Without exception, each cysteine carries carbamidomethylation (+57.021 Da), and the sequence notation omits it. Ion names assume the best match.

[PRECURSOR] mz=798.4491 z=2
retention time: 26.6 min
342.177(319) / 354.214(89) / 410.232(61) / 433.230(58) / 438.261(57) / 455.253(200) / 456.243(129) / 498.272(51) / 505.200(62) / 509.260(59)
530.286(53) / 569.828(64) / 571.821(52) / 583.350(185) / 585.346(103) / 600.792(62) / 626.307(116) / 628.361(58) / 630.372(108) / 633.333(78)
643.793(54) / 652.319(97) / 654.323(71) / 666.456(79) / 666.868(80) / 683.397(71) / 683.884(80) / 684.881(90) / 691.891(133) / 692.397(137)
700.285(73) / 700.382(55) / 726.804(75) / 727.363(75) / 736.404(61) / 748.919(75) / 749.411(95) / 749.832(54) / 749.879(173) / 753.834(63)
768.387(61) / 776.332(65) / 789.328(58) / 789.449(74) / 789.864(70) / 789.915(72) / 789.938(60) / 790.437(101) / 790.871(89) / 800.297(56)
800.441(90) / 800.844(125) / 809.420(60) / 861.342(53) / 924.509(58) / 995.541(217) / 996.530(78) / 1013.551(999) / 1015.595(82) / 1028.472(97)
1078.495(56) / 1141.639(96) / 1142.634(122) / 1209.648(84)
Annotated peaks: 630.372 -> y6, 1013.551 -> y11, 1141.639 -> y12 +K, 691.891 -> y14^2 +QL, 455.253 -> b4, 583.350 -> b5 +K, 633.333 -> b13^2, 683.397 -> y7-H2O, 995.541 -> y11-H2O, 996.530 -> y11-NH3, 498.272 -> y11-H2O^2, 789.449 -> p-H2O^2, 789.938 -> p-NH3^2, 692.397 -> y14^2 M+1, 790.437 -> p-NH3^2 M+1, 1142.634 -> y12 M+1
Peptide candidates:
1. NVQLKPGGTALEGIAK: very likely
Calculated mass: 1594.9043 Da
Share of listed intensity explained: 41%
Backbone bonds with an ion: 5 of 15
Measured neutral mass: 1594.884 Da

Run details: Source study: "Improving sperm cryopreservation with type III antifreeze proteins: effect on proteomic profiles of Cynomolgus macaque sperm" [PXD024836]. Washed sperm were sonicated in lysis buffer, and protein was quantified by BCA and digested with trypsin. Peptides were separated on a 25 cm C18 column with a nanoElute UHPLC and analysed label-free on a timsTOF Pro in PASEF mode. Experimental condition: organism: Macaca fascicularis; material: sperm. For digestion, trypsin was used. Which instrument? timsTOF Pro.